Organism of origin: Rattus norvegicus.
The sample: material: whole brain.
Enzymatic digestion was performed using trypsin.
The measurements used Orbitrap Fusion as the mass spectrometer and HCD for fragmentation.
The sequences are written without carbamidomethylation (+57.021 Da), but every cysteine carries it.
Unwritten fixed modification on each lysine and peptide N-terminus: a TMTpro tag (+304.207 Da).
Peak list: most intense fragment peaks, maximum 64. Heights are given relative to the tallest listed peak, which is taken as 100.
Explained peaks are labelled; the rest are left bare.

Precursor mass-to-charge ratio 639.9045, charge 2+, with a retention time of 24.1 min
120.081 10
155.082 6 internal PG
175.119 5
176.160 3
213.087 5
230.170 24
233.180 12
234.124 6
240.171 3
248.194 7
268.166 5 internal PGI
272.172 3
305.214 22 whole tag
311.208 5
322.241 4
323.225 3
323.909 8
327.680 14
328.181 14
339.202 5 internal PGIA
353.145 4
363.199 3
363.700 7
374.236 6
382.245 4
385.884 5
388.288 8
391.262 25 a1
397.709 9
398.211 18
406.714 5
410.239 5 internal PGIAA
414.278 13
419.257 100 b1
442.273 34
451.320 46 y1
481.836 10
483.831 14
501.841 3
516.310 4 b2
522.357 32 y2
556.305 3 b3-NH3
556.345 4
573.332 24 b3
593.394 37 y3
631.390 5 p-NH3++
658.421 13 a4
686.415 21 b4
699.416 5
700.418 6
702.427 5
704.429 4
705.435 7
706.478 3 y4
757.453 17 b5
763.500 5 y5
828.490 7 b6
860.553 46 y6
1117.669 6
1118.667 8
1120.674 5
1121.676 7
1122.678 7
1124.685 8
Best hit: NPGIAAK (99%)
Elemental formula: C45[13C]14H101N11[15N]4O15; Error: -0.6 ppm; Intensity explained: 56%; Cleavages seen: 6 of 6; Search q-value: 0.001; Neutral mass: 1277.794 Da; Residues whose order the peaks leave open: none